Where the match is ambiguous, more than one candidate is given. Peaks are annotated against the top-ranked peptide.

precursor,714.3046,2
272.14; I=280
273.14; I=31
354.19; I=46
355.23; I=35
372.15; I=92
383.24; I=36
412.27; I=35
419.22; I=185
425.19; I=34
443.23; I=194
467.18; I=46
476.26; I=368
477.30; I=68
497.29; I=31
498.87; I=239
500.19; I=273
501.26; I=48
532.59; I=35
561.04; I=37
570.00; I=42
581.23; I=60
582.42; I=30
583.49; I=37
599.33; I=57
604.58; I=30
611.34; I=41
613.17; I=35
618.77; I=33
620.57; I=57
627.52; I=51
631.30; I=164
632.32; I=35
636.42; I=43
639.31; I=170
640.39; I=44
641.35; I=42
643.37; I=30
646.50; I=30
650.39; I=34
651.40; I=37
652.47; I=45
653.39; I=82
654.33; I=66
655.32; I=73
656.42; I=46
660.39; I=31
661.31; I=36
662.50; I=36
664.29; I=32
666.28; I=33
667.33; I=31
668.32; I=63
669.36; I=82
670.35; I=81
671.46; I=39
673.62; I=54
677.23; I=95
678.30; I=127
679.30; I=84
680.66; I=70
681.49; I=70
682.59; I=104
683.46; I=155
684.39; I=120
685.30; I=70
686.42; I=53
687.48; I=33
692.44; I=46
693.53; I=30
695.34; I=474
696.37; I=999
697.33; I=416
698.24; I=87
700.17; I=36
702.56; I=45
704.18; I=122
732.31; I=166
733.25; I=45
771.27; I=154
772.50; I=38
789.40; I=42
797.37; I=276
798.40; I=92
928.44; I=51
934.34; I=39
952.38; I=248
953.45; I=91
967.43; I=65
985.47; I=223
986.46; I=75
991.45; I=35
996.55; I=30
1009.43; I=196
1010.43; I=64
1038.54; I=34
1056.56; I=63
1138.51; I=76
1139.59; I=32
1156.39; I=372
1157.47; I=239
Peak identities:
m/z 272.14: y2+
m/z 419.22: y3+
m/z 476.26: y4+
m/z 639.31: y5+
m/z 696.37: y6+
m/z 797.37: y7+
m/z 928.44: y8+
m/z 985.47: y9+
m/z 1056.56: y10+
m/z 372.15: b4+
m/z 443.23: b5+
m/z 500.19: b6+
m/z 631.30: b7+
m/z 732.31: b8+
m/z 789.40: b9+
m/z 952.38: b10+
m/z 1009.43: b11+
m/z 1156.39: b12+
m/z 678.30: y6-H2O+
m/z 967.43: y9-H2O+
m/z 1038.54: y10-H2O+
m/z 354.19: b4-H2O+
m/z 425.19: b5-H2O+
m/z 613.17: b7-H2O+
m/z 771.27: b9-H2O+
m/z 934.34: b10-H2O+
m/z 991.45: b11-H2O+
m/z 1138.51: b12-H2O+
m/z 477.30: y4+ isotope
m/z 501.26: b6+ isotope
m/z 632.32: b7+ isotope
m/z 640.39: y5+ isotope
m/z 697.33: y6+ isotope
m/z 733.25: b8+ isotope
m/z 798.40: y7+ isotope
m/z 953.45: b10+ isotope
m/z 986.46: y9+ isotope
m/z 1010.43: b11+ isotope
m/z 1139.59: b12-H2O+ isotope
m/z 1157.47: b12+ isotope
Putative peptide: (+27.99)-GASQAGMTGYGM(+15.99)PR (fairly confident, 90%)
Elemental formula: C57H90N18O21S2 | Matched intensity: 62% | Bonds covered: 9 of 13 | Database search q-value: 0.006 | Observed mass: 1426.595 Da

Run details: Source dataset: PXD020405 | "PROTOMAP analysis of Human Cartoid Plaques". Material from Homo sapiens was analysed. 100 µg protein extract separated on 10% SDS-PAGE; each lane cut into 22 bands, in-gel trypsin digestion; label-free LC-MS/MS on LTQ or LTQ Orbitrap Velos. Recorded for this sample: material: carotid atherosclerotic plaque tissue; clinical group: carotid atherosclerosis; method: SDS-PAGE in-gel tryptic digest, label-free LC-MS/MS; fraction: gel band 20. Protease for the digest: trypsin. Peptides were fragmented with CID. Expect fragment mass errors of up to 0.5 m/z.